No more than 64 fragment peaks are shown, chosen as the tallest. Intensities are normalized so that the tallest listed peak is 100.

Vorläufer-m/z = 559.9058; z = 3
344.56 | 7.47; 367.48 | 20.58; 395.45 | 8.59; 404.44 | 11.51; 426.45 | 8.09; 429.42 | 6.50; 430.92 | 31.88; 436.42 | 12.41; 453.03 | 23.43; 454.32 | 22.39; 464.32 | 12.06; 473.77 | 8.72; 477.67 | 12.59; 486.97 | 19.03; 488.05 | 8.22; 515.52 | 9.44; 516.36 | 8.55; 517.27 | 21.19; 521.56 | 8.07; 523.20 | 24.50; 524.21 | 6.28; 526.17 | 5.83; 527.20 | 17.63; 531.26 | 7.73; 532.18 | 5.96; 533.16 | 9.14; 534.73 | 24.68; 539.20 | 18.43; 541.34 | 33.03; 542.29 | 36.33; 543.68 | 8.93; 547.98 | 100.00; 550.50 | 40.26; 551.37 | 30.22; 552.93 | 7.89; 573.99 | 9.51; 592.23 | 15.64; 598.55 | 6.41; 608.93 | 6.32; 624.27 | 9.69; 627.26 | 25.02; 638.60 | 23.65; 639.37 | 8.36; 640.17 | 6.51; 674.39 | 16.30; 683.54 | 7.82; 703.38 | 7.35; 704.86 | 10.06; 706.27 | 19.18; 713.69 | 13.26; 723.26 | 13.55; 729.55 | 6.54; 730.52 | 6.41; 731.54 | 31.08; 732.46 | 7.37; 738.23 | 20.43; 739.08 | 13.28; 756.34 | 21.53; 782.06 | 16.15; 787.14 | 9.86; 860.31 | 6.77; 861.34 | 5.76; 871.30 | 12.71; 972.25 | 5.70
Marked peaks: 464.32 [y4] | 627.26 [y5 +Y] | 756.34 [y6 +E] | 871.30 [y7 +D] | 436.42 [y7²⁺] | 972.25 [y8 +T] | 486.97 [y8²⁺] | 543.68 [y9²⁺ +N] | 592.23 [b5] | 706.27 [b6 +N] | 404.44 [b7²⁺ +T] | 526.17 [b9²⁺ +DE]
Suggested sequence: HGFSYNTDEYTESK
Probability: 0.99
Molecular formula: C73H100N18O28
Monoisotopic mass: 1676.6954 Da
Mass error: +0.1 ppm
Share of listed intensity explained: 17%
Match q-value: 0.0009
From protein: CD109 antigen (BEMITA_LOCUS9753, A0A9P0CGB8)
Protein positions: 379-392
Taxon: Bemisia tabaci
Residues the ladder does not order: H1-Y5, T11-K14

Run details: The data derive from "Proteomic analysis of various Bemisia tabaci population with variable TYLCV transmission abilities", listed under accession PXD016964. Source organism: Bemisia tabaci. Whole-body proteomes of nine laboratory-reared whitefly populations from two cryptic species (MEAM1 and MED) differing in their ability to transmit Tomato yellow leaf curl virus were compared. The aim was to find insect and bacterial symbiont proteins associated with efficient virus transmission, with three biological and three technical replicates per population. Adults ground in liquid nitrogen, TCA-acetone precipitation, urea solubilisation, DTT reduction, MMTS blocking, trypsin digestion, SPE desalting; nanoLC C18 on LTQ Orbitrap Velos, top-10 DDA, triplicate injections with blanks. Sample conditions: material: whole adult insects; medium: cotton seedlings. Proteins were proteolysed with trypsin. For these measurements the instrument was LTQ Orbitrap Velos. Low-resolution MS/MS; allow 0.5 m/z on fragment masses.